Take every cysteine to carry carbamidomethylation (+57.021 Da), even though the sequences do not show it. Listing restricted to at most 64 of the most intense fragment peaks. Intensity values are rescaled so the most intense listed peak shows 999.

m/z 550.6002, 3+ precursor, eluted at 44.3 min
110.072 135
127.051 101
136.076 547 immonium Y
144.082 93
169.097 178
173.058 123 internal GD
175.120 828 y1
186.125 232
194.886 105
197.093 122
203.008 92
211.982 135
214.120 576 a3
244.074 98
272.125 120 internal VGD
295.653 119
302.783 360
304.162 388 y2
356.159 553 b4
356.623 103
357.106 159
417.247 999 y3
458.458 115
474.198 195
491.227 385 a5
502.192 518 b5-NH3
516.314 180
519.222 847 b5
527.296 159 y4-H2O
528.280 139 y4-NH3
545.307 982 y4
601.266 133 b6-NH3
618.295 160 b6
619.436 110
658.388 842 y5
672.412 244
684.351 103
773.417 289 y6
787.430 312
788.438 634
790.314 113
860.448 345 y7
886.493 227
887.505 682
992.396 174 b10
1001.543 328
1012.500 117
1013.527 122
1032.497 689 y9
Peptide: PSGNYVGDSDLQLER (99%)
PTMs: none; Elemental formula: C69H108N20O27; Theoretical neutral mass: 1648.7693 Da; Precursor mass error: +5.7 ppm; Share of listed intensity explained: 64%; Bonds covered: 10 of 14; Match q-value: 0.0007; Protein match: Tubulin beta-3 chain (Tubb3, Q9ERD7); Protein's organism: Mus musculus; Termini: one end was not made by the enzyme

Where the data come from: Species in the dataset: Mus musculus and Rattus norvegicus. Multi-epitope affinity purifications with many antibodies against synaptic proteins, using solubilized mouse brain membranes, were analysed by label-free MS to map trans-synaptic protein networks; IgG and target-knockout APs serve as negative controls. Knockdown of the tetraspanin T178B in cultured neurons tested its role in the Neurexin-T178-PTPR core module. Protease for the digest: trypsin. The experiment used HCD for fragmentation.